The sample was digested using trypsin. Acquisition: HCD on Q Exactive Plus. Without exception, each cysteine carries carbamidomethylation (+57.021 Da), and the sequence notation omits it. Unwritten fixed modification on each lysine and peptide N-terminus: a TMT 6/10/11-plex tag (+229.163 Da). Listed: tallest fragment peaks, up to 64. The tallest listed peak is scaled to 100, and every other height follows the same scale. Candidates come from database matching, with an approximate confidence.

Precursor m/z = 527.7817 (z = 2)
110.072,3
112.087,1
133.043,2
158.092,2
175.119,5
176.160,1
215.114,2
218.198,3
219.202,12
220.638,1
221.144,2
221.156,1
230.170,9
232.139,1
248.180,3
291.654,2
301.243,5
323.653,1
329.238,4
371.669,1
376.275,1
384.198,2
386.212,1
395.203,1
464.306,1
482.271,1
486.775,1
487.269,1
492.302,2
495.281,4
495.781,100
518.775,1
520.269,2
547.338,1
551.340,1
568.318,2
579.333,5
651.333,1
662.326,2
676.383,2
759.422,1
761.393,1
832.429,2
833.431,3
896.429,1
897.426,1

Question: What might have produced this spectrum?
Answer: {"VYSPM[+15.9949]GR": "confident"}

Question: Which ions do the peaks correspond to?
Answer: y1 175.119; y2 232.139; b1 329.238; b2 492.302; b3 579.333; b4 676.383; y1-17 158.092; y2-17 215.114; y6-64 662.326; b5-64 759.422; a1 301.243; a2 464.306; a3 551.340; parent-64(2+) 495.781; parent-18(2+) 518.775; R-17 immonium 112.087; intact tag 230.170